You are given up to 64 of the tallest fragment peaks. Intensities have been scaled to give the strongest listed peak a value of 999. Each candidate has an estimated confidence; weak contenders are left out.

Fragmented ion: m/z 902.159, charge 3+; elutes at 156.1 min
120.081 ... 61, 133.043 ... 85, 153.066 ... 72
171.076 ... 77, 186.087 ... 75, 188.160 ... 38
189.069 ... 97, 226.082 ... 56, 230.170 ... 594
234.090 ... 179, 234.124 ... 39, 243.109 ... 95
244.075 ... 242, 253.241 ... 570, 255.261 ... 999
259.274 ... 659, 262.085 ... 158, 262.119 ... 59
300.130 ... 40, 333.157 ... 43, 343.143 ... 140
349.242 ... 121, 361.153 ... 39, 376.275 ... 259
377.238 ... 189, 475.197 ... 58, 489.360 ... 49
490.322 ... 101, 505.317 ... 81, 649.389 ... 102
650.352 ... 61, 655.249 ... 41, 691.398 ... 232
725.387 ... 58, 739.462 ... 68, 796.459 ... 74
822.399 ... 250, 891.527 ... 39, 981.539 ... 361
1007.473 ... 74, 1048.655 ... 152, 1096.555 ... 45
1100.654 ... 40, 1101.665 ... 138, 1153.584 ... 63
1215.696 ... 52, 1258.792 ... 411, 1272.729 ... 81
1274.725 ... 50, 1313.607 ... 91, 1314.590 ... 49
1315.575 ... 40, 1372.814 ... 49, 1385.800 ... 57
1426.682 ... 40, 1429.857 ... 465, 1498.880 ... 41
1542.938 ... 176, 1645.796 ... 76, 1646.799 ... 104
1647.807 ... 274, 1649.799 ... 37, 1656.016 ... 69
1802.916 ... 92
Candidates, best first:
1. C[+57.0215]TVNQNANFLIGNPLK[+229.1629]WEK[+229.1629] - very high
Modified residues: carbamidomethylation on C1, a TMT 6/10/11-plex tag on K16 and a TMT 6/10/11-plex tag on K19
Molecular formula: C116[13C]8H196N30[15N]2O33S
Explained intensity: 38%
Bond coverage: 12 of 18
Protein match: CD80-like immunoglobulin C2-set domain-containing protein (MGAL_10B046992, A0A8B6GVE1)
Location: 43-61
Taxon: Mytilus galloprovincialis
Precursor neutral mass: 2703.455 Da
Order not fixed by the main ion series: Q5-F9, G12-N13, P14-L15
Peak annotations: 376.275 -> y1, 505.317 -> y2, 691.398 -> y3, 1048.655 -> y4, 1258.792 -> y6, 1429.857 -> y8, 1542.938 -> y9, 1656.016 -> y10, 1272.729 -> y18++, 262.085 -> b2, 361.153 -> b3, 475.197 -> b4, 244.075 -> b2-H2O, 343.143 -> b3-H2O, 133.043 -> a1, 234.090 -> a2, 333.157 -> a3, 300.130 -> internal NAN, 120.081 -> Imm-F, 230.170 -> tag ion

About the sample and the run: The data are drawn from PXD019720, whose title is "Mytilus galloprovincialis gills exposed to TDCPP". Sample origin: Mytilus galloprovincialis. Recorded for this sample: run type: fraction series; material: gills; mixed conditions: control, solvent control (acetone) and TDCPP 10 µg/L at 7 and 28 days; extract: high pH reversed-phase peptide fraction; fraction: fraction 7. Digestion protease: trypsin. Data acquired on LTQ Orbitrap Elite.